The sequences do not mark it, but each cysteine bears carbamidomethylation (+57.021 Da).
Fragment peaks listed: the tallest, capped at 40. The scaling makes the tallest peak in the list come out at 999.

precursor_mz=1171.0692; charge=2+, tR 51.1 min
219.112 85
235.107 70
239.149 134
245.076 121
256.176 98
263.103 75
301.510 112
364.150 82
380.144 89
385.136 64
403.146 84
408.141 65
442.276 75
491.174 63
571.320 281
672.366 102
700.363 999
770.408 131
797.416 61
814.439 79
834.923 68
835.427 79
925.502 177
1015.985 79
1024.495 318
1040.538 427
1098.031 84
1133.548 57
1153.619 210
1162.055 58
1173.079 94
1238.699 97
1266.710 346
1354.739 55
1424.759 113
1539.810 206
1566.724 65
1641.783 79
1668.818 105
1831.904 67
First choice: VRVSEEPKDLLSADEYTDFAG (confidence 0.99)
Modifications: none
Formula: C102H157N25O38
Calculated monoisotopic mass: 2340.1121 Da
Mass error: +5.0 ppm
Matched intensity: 87%
Interpreted peaks:
219.112 85 FA internal
235.107 70 DF-CO internal
239.149 134 b2-NH3
245.076 121 DE internal
256.176 98 b2
263.103 75 DF internal
301.510 112 ?
364.150 82 TDF internal
380.144 89 YTD internal
385.136 64 ?
403.146 84 SADE internal
408.141 65 DEY internal
442.276 75 b4
491.174 63 ?
571.320 281 b5
672.366 102 a6
700.363 999 b6
770.408 131 b14++
797.416 61 b7
814.439 79 ?
834.923 68 b15++
835.427 79 b15++ M+1
925.502 177 b8
1015.985 79 b18-NH3++
1024.495 318 b18++
1040.538 427 b9
1098.031 84 b19++
1133.548 57 b20++
1153.619 210 b10
1162.055 58 prec-H2O++
1173.079 94 ?
1238.699 97 ?
1266.710 346 b11
1354.739 55 ?
1424.759 113 b13
1539.810 206 b14
1566.724 65 ?
1641.783 79 y15
1668.818 105 ?
1831.904 67 b16

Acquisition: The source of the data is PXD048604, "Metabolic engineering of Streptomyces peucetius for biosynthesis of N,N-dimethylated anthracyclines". The sample comes from Streptomyces peucetius subsp. caesius. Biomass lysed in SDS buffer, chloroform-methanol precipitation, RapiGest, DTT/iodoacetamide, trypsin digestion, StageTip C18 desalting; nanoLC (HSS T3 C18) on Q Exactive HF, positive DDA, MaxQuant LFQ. Cleavage enzyme: trypsin. Instrument: Q Exactive HF (fragmentation by HCD).